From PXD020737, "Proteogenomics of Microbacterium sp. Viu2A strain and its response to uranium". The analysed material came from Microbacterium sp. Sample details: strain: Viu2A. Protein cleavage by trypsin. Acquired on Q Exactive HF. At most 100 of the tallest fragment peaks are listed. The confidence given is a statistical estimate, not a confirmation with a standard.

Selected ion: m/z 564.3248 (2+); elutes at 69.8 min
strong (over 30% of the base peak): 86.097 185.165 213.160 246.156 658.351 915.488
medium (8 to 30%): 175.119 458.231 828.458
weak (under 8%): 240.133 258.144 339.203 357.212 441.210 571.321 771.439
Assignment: VLSGISLPDAR - 99%
PTMs: none
Chemical formula: C49H86N14O16
Precursor mass error: +0.4 ppm
Backbone bonds with an ion: 8 of 10
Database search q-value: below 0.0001
Observed mass: 1126.635 Da
Residues the ladder does not order: V1-L2, P8-D9
What each peak is: 915.488 -> y9 | 185.165 -> a2 | 246.156 -> y2 | 658.351 -> y6 | 86.097 -> imm(L/I) | 213.160 -> b2 | 458.231 -> y4 | 828.458 -> y8 | 175.119 -> y1 | 441.210 -> y4-NH3 | 357.212 -> b4 | 339.203 -> b4-H2O | 771.439 -> y7 | 258.144 -> internal-LSG | 571.321 -> y5 | 240.133 -> internal-LSG-H2O